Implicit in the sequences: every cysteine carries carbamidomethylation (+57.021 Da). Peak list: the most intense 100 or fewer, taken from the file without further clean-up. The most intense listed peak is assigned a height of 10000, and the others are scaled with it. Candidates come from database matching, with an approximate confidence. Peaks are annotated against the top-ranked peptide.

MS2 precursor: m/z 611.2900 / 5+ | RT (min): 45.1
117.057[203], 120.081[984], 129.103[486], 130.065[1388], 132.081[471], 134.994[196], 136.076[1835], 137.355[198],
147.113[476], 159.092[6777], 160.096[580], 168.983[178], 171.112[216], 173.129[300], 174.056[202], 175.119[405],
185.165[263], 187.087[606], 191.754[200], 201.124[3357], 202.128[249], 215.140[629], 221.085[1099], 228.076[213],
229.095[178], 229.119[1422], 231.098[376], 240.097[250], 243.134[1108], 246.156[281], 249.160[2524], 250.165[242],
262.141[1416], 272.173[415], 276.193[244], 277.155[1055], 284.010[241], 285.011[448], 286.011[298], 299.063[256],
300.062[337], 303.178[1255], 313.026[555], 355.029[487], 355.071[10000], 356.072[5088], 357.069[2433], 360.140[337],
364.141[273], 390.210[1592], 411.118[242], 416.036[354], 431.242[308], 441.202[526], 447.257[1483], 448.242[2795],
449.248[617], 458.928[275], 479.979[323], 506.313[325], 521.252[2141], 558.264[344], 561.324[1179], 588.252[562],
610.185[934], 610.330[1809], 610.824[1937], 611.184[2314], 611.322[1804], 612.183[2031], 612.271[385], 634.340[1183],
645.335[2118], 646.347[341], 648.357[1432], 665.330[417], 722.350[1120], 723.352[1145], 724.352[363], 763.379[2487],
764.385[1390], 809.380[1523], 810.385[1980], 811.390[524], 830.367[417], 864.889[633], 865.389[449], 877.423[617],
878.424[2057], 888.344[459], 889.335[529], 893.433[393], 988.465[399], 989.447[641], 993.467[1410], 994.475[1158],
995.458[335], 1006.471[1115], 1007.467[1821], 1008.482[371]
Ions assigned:
147.113 → y1
262.141 → y2
448.242 → y4
561.324 → y5
648.357 → y6
763.379 → y7
877.423 → y8
1006.471 → y9
277.155 → b2
129.103 → y1-H2O
988.465 → y9-H2O
989.447 → y9-NH3
864.889 → b16-H2O²⁺
249.160 → a2
136.076 → immonium Y
159.092 → immonium W
160.096 → immonium W isotope
250.165 → a2 isotope
449.248 → y4 isotope
764.385 → y7 isotope
865.389 → b16-H2O²⁺ isotope
878.424 → y8 isotope
1007.467 → y9 isotope
Call: YLPHHSAHSSQLDADSWIENDSLSVDK selected as M+1 - fairly high
Formula: C132H195N37O47
Calculated mass: 3050.4006 Da
Intensity explained: 31%
Organism: Homo sapiens
Observed mass: 3051.414 Da (M+1 peak)
Stretches of unproven order: Y1-L2, P3-I18, S24-V25

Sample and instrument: The origin of the sample is Homo sapiens. Cleaved with trypsin. Precursors were fragmented using HCD.